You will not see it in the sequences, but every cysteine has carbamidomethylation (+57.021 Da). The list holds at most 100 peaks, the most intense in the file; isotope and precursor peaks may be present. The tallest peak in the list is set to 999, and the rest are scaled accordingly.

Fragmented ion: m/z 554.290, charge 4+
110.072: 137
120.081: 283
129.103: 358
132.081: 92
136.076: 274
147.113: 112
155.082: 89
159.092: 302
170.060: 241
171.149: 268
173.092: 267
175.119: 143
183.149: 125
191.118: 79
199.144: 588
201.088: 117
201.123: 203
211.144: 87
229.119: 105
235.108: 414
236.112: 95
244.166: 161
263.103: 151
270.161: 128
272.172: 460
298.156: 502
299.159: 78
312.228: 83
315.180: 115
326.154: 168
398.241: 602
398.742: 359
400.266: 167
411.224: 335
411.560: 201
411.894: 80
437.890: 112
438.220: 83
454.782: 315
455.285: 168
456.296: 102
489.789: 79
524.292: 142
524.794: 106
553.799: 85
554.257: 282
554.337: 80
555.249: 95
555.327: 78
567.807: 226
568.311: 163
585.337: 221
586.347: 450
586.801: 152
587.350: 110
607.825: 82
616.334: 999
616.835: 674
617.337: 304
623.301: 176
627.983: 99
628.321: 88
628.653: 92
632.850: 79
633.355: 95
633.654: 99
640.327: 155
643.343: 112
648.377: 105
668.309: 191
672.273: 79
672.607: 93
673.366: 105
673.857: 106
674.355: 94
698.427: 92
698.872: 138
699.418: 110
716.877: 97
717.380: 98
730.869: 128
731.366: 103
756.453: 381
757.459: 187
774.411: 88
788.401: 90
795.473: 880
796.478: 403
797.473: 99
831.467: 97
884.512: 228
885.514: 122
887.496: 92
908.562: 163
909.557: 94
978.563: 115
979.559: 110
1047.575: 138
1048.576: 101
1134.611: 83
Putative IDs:
1) WKPPMIDNPSYQGIWKPR selected as M+1 | 90%
Chemical formula: C104H153N27O25S; Calculated monoisotopic mass: 2212.1252 Da; Intensity explained: 43%; Source protein: Calnexin (CANX, P27824); Location: 383-400; Protein's organism: Homo sapiens; Residues whose order the peaks leave open: W1-K2, P3-M5, D7-N8, G13-I14
Fragment matches:
Y immonium 136.08
W immonium 159.09
y(1) 175.12
y(2) 272.17
b(2)-NH3 298.16
b(2)-NH3 isotope 299.16
b(2) 315.18
internal-PPM 326.15
y(3) 400.27
y(10)³⁺ 411.22
y(10)³⁺ isotope 411.56
y(10)³⁺ 2nd isotope 411.89
y(8)²⁺ 524.29
y(8)²⁺ isotope 524.79
y(9)²⁺ 567.81
y(9)²⁺ isotope 568.31
y(4) 586.35
y(4) isotope 587.35
y(10)-NH3²⁺ 607.83
y(10)²⁺ 616.33
y(10)²⁺ isotope 616.84
y(10)²⁺ 2nd isotope 617.34
b(5)-NH3 623.30
y(16)³⁺ 633.65
b(5) 640.33
internal-PPMIDN 668.31
y(12)²⁺ 730.87
y(12)²⁺ isotope 731.37
y(6) 756.45
y(6) isotope 757.46
y(7) 884.51
y(7) isotope 885.51
y(8) 1047.58
y(8) isotope 1048.58
y(9) 1134.61

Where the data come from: Sample species: Homo sapiens. The digest was prepared with trypsin. Fragmentation type: HCD.